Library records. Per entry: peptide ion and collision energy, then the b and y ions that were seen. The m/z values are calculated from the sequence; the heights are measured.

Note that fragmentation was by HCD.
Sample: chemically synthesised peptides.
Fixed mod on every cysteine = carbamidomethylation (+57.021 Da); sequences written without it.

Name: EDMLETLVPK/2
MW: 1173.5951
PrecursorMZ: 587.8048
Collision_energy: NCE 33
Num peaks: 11
147.113 330 y1
244.166 999 y2
245.077 293 b2
343.234 122 y3
376.117 79 b3
456.318 46 y4
557.366 143 y5
686.408 266 y6
799.492 176 y7
930.533 47 y8
1045.560 18 y9

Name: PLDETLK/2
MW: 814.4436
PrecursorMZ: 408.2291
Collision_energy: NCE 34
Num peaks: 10
147.113 914 y1
211.144 336 b2
260.197 559 y2
326.171 481 b3
361.245 425 y3
455.214 222 b4
490.287 364 y4
556.261 124 b5
605.314 882 y5
718.398 999 y6

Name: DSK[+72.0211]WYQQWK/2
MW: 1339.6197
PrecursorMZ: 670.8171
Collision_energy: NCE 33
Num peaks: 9
147.113 785 y1
203.066 114 b2
333.192 622 y2
403.182 999 b3
461.251 335 y3
589.262 172 b4
589.309 278 y4
752.373 862 y5
938.452 573 y6

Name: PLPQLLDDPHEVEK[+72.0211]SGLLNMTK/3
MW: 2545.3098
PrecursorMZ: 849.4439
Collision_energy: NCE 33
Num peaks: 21
147.113 999 y1
211.144 248 b2
248.160 178 y2
379.201 79 y3
493.244 101 y4
719.412 211 y6
776.433 83 y7
777.451 157 b7
779.401 70 y13^2
827.927 443 y14^2
863.466 105 y8
892.477 59 b8
989.530 232 b9
1056.038 107 y18^2
1063.582 113 y9
1126.589 101 b10
1168.594 154 y20^2
1192.624 124 y10
1291.693 184 y11
1420.735 162 y12
1654.847 78 y14

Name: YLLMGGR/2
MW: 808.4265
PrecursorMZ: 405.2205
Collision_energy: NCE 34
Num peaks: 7
175.119 529 y1
232.140 19 y2
277.155 195 b2
289.162 200 y3
420.202 469 y4
533.286 999 y5
646.370 237 y6

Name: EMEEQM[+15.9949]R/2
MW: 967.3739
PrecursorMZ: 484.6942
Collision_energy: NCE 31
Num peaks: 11
175.119 470 y1
261.090 236 b2
322.154 476 y2
354.653 11 y5^2
390.133 30 b3
420.173 81 y6^2
450.213 723 y3
519.176 3 b4
579.255 847 y4
708.298 999 y5
839.339 63 y6